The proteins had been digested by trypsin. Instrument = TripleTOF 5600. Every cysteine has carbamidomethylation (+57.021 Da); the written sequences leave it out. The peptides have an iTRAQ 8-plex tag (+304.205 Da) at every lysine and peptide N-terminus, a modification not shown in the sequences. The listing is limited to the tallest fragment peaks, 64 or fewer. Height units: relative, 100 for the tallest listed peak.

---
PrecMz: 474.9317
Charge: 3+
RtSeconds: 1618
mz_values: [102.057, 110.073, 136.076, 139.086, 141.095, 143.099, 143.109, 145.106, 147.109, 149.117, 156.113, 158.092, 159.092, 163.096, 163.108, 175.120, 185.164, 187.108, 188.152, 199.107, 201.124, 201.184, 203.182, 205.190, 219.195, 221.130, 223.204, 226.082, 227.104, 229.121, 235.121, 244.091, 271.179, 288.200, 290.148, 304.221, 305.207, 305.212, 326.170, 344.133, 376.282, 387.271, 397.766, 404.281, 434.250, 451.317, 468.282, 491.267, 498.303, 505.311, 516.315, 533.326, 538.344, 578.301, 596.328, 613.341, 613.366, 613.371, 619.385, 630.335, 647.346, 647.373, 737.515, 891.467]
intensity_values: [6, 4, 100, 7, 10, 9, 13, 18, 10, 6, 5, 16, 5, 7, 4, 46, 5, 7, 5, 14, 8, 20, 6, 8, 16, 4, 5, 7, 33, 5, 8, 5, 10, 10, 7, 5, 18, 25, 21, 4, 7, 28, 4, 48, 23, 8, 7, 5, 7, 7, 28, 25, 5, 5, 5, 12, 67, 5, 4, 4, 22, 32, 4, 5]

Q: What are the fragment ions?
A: 175.120: y1 +R, 288.200: y2 +I, 387.271: y3 +V, 516.315: y4 +E, 613.366: y5 +P, 404.281: b1 +V, 533.326: b2 +E, 647.373: b3 +N, 158.092: y1-NH3, 271.179: y2-NH3, 498.303: y4-H2O, 630.335: b3-NH3, 376.282: a1, 199.107: internal-PE-CO, 226.082: internal-EN-H2O, 227.104: internal-PE, 244.091: internal-EN, 326.170: internal-PEV, 136.076: Y immonium, 305.212: whole tag

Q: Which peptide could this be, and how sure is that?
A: {"VENYPEVIR": 0.99}

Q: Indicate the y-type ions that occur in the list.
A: y1, y2, y3, y4 and y5.

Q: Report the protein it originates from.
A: Importin N-terminal domain-containing protein (XPO7, A0ABI7Z9S0), residues 350 to 358.

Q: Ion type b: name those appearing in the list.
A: b1, b2 and b3.